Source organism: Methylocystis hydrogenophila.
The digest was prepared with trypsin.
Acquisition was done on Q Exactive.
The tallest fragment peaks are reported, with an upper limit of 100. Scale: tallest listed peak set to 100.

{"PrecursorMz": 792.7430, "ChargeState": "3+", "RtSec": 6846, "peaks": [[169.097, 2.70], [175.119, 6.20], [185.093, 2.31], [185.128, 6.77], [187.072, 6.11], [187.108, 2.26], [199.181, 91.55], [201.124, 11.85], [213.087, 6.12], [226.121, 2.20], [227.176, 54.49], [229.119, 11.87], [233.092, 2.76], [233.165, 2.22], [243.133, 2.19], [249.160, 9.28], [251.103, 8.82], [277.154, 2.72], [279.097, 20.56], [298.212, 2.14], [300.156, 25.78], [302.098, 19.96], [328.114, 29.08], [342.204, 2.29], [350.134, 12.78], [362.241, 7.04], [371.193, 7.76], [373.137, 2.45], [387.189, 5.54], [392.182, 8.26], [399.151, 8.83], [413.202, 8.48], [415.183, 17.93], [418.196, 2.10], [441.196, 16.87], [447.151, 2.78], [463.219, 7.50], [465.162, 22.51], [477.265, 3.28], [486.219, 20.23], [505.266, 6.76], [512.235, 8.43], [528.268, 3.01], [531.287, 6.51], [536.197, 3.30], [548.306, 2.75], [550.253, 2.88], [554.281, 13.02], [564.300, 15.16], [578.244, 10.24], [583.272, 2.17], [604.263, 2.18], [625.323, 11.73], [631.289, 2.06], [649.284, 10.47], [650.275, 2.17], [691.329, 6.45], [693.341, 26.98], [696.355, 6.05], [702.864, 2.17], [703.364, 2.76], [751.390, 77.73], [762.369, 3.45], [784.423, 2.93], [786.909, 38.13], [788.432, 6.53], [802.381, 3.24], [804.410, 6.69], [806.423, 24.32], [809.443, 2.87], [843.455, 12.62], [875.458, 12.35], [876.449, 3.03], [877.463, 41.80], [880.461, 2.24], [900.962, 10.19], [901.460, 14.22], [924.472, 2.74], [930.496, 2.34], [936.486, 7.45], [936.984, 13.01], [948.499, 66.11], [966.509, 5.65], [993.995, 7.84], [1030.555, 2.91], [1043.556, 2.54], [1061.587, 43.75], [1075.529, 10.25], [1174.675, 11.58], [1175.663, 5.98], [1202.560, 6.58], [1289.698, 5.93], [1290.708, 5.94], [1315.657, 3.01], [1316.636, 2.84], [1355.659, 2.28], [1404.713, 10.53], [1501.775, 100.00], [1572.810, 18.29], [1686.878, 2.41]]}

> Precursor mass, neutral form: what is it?
2375.207 Da [(m/z − 1.00728) × 3].

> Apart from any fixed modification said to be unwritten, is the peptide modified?
None to report.

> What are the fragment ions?
int AP (169.097) | int PD-CO (185.093) | int LA (185.128) | int DA (187.072) | a2 (199.181) | int DL-CO (201.124) | int PD (213.087) | b2 (227.176) | int DL (229.119) | int LE (243.133) | int LY-CO (249.160) | int YD-CO (251.103) | int LY (277.154) | int YD (279.097) | int IIA (298.212) | int ADL (300.156) | int DAD (302.098) | int PDD (328.114) | int DII (342.204) | int YDA (350.134) | y3 (362.241) | int ADLA (371.193) | int LYD (392.182) | int APDD (399.151) | int DADL (415.183) | int SDSK (418.196) | int PDDI (441.196) | int LYDA (463.219) | int YDAD (465.162) | y4 (477.265) | b4 (505.266) | int PDDII (554.281) | y5 (564.300) | int PDDIIA (625.323) | b6 (691.329) | y6 (693.341) | y13++ (702.864) | y13++ M+1 (703.364) | y14++ (751.390) | y15++ (786.909) | b7 (804.410) | y7 (806.423) | y16++ (843.455) | b8 (875.458) | y8 (877.463) | y17++ (900.962) | y17++ M+1 (901.460) | y9-H2O (930.496) | y18++ (936.486) | y18++ M+1 (936.984) | y9 (948.499) | y19++ (993.995) | y10 (1061.587) | y20++ (1075.529) | y11 (1174.675) | b11 (1202.560) | y12 (1289.698) | y12 M+1 (1290.708) | b12 (1315.657) | y13 (1404.713) | y14 (1501.775) | y15 (1572.810)

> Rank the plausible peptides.
LLYDADLAPDDIIAALESDSKK
Chance of being right: 99%
Alternative assignments: none

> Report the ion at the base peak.
It is y14 at m/z 1501.775: the last 14 residues (PDDIIAALESDSKK), charge 1+.